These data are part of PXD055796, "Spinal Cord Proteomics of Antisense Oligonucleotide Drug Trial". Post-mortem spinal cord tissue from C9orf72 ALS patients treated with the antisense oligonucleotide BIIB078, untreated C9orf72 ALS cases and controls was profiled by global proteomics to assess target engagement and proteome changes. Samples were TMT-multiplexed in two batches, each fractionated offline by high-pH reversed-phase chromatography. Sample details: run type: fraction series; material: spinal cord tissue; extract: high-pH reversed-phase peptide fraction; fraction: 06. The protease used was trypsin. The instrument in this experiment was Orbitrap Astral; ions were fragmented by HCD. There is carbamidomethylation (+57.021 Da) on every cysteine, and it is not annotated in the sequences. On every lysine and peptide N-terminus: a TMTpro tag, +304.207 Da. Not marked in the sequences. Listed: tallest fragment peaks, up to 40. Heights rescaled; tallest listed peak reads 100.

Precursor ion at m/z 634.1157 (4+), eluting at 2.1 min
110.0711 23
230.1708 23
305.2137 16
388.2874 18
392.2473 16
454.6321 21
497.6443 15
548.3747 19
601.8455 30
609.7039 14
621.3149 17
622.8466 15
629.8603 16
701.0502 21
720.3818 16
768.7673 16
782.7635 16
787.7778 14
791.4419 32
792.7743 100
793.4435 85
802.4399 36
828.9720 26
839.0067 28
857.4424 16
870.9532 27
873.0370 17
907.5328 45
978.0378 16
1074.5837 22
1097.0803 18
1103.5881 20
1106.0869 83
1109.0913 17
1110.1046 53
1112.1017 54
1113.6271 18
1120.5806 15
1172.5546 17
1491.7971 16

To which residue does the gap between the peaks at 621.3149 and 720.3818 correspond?
The interval measures 99.0669 and matches valine (V), residue mass 99.0684.

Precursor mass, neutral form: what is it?
Take the m/z, subtract 1.00728, multiply what remains by 4, and you get 2532.434 Da.

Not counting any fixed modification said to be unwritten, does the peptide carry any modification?
No.

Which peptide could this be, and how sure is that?
DNSVHWERPQKPK
Confidence in the match: almost certain, 98%

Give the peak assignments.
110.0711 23 immonium H
230.1708 23 unassigned
305.2137 16 whole tag
388.2874 18 unassigned
392.2473 16 a1+
454.6321 21 y6+++
497.6443 15 y7+++
548.3747 19 y2+
601.8455 30 unassigned
609.7039 14 unassigned
621.3149 17 b3+
622.8466 15 unassigned
629.8603 16 precursor-NH3++++
701.0502 21 unassigned
720.3818 16 b4+
768.7673 16 unassigned
782.7635 16 unassigned
787.7778 14 unassigned
791.4419 32 unassigned
792.7743 100 unassigned
793.4435 85 unassigned
802.4399 36 unassigned
828.9720 26 unassigned
839.0067 28 y8++
857.4424 16 b5+
870.9532 27 unassigned
873.0370 17 unassigned
907.5328 45 y9++
978.0378 16 unassigned
1074.5837 22 unassigned
1097.0803 18 unassigned
1103.5881 20 unassigned
1106.0869 83 unassigned
1109.0913 17 unassigned
1110.1046 53 unassigned
1112.1017 54 unassigned
1113.6271 18 unassigned
1120.5806 15 unassigned
1172.5546 17 b7+
1491.7971 16 unassigned

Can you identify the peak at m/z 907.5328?
The peak at m/z 907.5328 is the ion y9++, which here means the last 9 residues (HWERPQKPK), charge 2+.

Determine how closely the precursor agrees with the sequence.
The calculated m/z comes out at 634.1168, for an error of -1.8 ppm.

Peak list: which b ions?
b3, b4, b5 and b7.

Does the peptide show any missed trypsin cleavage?
No missed cleavages.